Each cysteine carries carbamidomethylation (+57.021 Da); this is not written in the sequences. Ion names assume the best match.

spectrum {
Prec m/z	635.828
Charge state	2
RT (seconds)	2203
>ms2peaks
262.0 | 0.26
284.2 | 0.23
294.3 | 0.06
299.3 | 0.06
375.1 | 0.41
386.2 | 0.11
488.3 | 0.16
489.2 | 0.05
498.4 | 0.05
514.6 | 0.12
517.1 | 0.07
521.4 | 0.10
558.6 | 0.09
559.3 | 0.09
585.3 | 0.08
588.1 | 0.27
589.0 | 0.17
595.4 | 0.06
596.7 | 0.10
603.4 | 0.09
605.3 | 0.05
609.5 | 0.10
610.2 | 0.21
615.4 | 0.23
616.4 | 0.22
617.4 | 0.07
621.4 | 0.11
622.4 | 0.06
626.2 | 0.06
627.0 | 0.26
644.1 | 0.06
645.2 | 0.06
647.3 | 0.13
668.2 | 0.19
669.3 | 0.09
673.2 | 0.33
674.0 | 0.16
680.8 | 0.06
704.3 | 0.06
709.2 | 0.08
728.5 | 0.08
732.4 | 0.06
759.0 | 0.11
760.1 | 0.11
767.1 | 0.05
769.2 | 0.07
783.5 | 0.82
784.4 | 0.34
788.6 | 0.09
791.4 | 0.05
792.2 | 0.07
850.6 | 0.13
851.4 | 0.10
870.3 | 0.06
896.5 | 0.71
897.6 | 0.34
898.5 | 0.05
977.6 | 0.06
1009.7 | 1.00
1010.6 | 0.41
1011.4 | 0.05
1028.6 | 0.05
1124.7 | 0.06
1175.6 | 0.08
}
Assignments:
294.3 → y2
521.4 → y5
668.2 → y6
783.5 → y7
896.5 → y8
1009.7 → y9
262.0 → b2
375.1 → b3
488.3 → b4
603.4 → b5
977.6 → b9
1124.7 → b10
732.4 → b6-H2O
627.0 → precursor-H2O 2+
489.2 → b4 iso1
669.3 → y6 iso1
784.4 → y7 iso1
897.6 → y8 iso1
1010.6 → y9 iso1
Peptide: TCLIDFGGLFK, 99%
Modified residues: only the fixed ones; Molecular formula: C59H91N13O16S; Share of listed intensity explained: 54%; Cleavages seen: 7 of 10; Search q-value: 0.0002; Neutral mass: 1269.641 Da

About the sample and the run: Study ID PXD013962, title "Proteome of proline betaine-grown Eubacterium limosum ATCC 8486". The biological material was derived from Eubacterium limosum. Conditions of this sample: strain: ATCC 8486; material: cells; medium: defined medium with 50 mM proline betaine; treatment: growth substrate proline betaine. Cleavage enzyme: trypsin. The experiment used Orbitrap Fusion as its mass spectrometer. Low-resolution MS/MS; allow 0.5 m/z on fragment masses.